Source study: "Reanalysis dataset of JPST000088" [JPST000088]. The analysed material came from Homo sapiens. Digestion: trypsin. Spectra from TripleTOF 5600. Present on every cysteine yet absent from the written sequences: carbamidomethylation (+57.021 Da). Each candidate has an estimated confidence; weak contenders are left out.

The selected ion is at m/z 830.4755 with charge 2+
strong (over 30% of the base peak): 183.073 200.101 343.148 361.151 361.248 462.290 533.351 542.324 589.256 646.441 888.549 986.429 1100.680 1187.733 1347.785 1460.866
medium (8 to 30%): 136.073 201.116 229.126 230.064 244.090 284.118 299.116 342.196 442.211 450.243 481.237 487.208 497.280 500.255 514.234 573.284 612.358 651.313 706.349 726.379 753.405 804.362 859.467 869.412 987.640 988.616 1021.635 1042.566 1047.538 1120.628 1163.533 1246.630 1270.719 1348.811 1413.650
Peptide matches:
#1 AQICSLVELLATTLK - 90%
Chemical formula: C73H130N18O23S
Bonds covered: 7 of 14
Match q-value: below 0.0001
Protein match: Conserved oligomeric Golgi complex subunit 1 (COG1, Q8WTW3)
Organism: Homo sapiens
Precursor neutral mass: 1658.936 Da
Ions assigned:
200.101: b(2)
1187.733: y(11)
888.549: y(8)
361.248: y(3)
1100.680: y(10)
1347.785: y(12)
1460.866: y(13)
183.073: b(2)-NH3
462.290: y(4)